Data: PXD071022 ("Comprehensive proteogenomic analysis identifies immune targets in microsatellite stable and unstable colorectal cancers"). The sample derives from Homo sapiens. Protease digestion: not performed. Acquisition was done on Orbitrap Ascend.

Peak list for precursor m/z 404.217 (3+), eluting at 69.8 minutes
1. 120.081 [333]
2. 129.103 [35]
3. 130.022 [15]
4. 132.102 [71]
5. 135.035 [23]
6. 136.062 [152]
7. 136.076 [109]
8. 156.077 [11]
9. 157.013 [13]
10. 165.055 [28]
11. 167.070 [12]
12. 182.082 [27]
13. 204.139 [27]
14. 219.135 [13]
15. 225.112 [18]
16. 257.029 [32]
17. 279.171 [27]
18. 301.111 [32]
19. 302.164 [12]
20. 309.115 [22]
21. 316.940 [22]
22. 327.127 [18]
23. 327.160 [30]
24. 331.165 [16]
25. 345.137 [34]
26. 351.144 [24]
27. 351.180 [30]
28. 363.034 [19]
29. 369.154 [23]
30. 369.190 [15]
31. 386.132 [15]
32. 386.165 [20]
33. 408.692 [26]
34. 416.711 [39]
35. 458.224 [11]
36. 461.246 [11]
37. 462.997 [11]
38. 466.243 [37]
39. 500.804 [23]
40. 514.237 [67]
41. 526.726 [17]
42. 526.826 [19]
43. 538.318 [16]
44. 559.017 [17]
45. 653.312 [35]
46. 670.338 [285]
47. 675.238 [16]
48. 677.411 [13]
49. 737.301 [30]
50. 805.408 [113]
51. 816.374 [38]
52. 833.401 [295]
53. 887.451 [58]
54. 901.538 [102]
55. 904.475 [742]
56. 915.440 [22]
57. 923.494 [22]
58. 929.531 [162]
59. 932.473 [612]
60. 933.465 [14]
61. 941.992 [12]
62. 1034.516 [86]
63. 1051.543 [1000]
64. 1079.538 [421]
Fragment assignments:
- y1 +L, 132.102
- y2 +F, 279.171
- b4, 514.237
- b5 +R, 670.338
- b6 +Y, 833.401
- b7 +V, 932.473
- b8 +F, 1079.538
- b5-NH3, 653.312
- b5-NH3++, 327.160
- b6-NH3, 816.374
- b6-NH3++, 408.692
- b7-NH3, 915.440
- b7-NH3++, 458.224
- a6, 805.408
- a7, 904.475
- a8, 1051.543
- immonium F, 120.081
- immonium Y, 136.076
Peptide: NRQDRYVFL
Confidence in the match: confident, 99%
PTMs: none
Formula: C54H83N17O15
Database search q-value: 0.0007
Protein match: CDP-diacylglycerol--glycerol-3-phosphate 3-phosphatidyltransferase, mitochondrial (PGS1, Q32NB8)
Protein positions: 244-252
Taxon: Homo sapiens
Neutral mass: 1209.629 Da